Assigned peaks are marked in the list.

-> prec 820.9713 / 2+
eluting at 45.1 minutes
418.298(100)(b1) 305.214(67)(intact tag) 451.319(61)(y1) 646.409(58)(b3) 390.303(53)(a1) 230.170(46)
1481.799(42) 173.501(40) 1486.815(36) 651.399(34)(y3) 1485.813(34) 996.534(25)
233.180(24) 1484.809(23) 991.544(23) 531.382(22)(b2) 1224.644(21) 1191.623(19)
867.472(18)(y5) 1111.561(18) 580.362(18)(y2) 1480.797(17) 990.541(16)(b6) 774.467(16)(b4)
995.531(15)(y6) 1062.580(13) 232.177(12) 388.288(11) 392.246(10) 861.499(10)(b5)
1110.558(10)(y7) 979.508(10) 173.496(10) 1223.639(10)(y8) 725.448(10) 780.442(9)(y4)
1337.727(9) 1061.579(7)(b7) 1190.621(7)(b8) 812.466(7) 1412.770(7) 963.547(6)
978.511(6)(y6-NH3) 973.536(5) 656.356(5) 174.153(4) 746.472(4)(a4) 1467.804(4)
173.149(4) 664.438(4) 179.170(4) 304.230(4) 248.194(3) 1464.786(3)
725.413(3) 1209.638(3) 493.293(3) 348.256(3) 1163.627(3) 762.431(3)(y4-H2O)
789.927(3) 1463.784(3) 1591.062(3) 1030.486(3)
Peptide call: [+304.2071]-ILDQSEAEK[+304.2071]
Assignment confidence: 99%
PTMs: a TMTpro tag on the N-terminus and a TMTpro tag on K9 | Molecular formula: C59[13C]14H123N13[15N]4O24 | Calculated mass: 1639.9278 Da | Share of listed intensity explained: 50% | Bond coverage: 8 of 8 | Organism: Rattus norvegicus | Residues the ladder does not order: none

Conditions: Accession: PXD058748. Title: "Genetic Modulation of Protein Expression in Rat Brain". The sample material stems from Rattus norvegicus. Brain proteomes of two parental rat strains and 29 HXB/BXH recombinant inbred strains were profiled by TMT-based proteomics to map genetic regulation of protein expression. Runs are fractions of pooled TMT-labelled samples, so individual strains are mixed within each run. Recorded for this sample: material: whole brain. The protease here was trypsin. Instrument and fragmentation method: Orbitrap Fusion, HCD.